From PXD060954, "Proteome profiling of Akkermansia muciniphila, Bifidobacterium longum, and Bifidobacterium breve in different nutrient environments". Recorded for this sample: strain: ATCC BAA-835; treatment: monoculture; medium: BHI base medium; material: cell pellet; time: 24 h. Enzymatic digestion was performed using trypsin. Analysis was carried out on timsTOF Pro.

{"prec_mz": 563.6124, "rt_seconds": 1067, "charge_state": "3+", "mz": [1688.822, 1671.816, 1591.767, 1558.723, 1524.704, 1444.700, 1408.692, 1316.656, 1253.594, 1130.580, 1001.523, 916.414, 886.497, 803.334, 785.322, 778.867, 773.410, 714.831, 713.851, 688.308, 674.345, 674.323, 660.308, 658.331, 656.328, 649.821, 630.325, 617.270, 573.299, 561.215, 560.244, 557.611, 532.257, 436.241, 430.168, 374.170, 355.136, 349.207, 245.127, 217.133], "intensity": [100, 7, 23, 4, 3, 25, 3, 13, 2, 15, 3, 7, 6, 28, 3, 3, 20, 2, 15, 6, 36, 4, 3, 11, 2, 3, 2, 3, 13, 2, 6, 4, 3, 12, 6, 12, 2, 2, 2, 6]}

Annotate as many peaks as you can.
a2 (217.133), b2 (245.127), y3 (349.207), b3 (374.170), int. WGAD (430.168), y4 (436.241), a4 (532.257), precursor-18(3+) (557.611), b4 (560.244), y5 (573.299), b5 (617.270), y12-17(2+) (649.821), y6-18 (656.328), y12(2+) (658.331), a6 (660.308), y6 (674.345), b6 (688.308), y13-18(2+) (713.851), y7 (773.410), b7-18 (785.322), b7 (803.334), y8 (886.497), b8 (916.414), y9 (1001.523), b11 (1253.594), y13 (1444.700), b14-18 (1524.704), y14 (1591.767), precursor (1688.822)

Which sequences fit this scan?
  PFEWGADIVTHSTTK	99%

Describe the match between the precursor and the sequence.
We calculate m/z 563.6141, so the error is -3.1 ppm.